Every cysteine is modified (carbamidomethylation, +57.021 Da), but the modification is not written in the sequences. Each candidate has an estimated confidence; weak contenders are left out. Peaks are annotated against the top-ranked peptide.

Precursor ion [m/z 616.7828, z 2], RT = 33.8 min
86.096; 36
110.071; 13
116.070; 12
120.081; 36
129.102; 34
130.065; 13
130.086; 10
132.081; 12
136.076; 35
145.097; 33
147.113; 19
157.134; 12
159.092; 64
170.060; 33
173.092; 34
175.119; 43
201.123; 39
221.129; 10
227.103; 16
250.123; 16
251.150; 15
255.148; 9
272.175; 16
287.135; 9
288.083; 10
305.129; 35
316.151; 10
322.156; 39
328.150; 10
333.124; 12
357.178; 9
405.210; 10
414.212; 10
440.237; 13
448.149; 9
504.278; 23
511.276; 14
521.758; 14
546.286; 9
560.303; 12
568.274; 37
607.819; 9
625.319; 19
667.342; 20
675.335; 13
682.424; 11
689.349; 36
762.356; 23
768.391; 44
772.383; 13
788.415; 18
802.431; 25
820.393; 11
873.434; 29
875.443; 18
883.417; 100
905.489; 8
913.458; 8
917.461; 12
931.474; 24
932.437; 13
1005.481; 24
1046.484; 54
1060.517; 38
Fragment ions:
immonium Y: 136.076
immonium W: 159.092
y1+: 175.119
y2-NH3+: 287.135
int. DTV: 316.151
a2+: 322.156
y3+: 405.210
y4+: 568.274
y5+: 667.342
y6+: 768.391
y7+: 883.417
y8+: 1046.484
Possible sequences:
#1 WYDTVYTER [firm]
Formula: C57H77N13O18
Theoretical neutral mass: 1231.5510 Da
Intensity explained: 33%
Bond coverage: 7 of 8
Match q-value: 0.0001
Measured neutral mass: 1231.551 Da
Order not shown by the fragments: T7-E8
Likely also present: LHYYQGLVTFNAGAHR [z=3] - b2+ 251.150, b3+ 414.212, y4+ 440.237, y5+ 511.276, y6+ 625.319, b6+ 762.356, y7+ 772.383, y8+ 873.434, b7+ 875.443

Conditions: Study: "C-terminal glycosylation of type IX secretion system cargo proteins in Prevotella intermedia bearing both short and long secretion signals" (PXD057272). The sample was sourced from Prevotella intermedia ATCC 25611 = DSM 20706. Recorded for this sample: strain: ATCC 25611; medium: brain-heart infusion and tryptic soy broth with hemin, vitamin K and cysteine; time: 24 h growth. Protein digestion was performed with trypsin. Tandem mass spectra were obtained on Orbitrap Fusion Lumos.